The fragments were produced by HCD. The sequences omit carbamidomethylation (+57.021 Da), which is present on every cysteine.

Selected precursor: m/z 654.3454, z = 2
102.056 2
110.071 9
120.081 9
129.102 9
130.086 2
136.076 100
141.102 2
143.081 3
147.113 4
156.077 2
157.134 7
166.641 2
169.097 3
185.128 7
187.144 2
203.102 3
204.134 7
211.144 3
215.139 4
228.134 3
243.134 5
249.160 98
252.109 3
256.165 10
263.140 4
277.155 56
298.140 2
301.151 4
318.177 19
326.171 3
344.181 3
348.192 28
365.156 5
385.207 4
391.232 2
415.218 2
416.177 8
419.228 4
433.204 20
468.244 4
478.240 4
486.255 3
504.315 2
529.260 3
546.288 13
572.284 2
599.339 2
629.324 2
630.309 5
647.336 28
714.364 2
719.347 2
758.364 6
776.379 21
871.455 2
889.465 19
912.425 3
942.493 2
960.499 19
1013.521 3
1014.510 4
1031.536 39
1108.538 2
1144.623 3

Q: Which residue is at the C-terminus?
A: It is lysine (K).

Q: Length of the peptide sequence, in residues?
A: 12 residues long.

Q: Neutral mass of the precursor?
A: Taking the proton mass 1.00728 off the m/z and then multiplying by 2 gives 1306.676 Da.

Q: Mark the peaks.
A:
147.113: y1 +K
204.134: y2 +G
318.177: y3 +N
433.204: y4 +D
546.288: y5 +L
647.336: y6 +T
776.379: y7 +E
889.465: y8 +L
960.499: y9 +A
1031.536: y10 +A
1144.623: y11 +L
277.155: b2 +YL
348.192: b3 +A
419.228: b4 +A
129.102: y1-H2O
130.086: y1-NH3
301.151: y3-NH3
416.177: y4-NH3
529.260: y5-NH3
629.324: y6-H2O
630.309: y6-NH3
758.364: y7-H2O
871.455: y8-H2O
942.493: y9-H2O
1013.521: y10-H2O
1014.510: y10-NH3
249.160: a2
391.232: a4
143.081: internal AA
157.134: internal LA-CO
185.128: internal LA
187.144: internal TL-CO
215.139: internal TL
243.134: internal LE
256.165: internal LAA
326.171: internal LET-H2O
344.181: internal LET
385.207: internal AALE
415.218: internal ALET
102.056: Imm-E
136.076: Imm-Y

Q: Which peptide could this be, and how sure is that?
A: YLAALETLDNGK (99%)

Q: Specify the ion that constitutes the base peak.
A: m/z: 136.076 | Ion: Imm-Y | Description: the immonium ion of tyrosine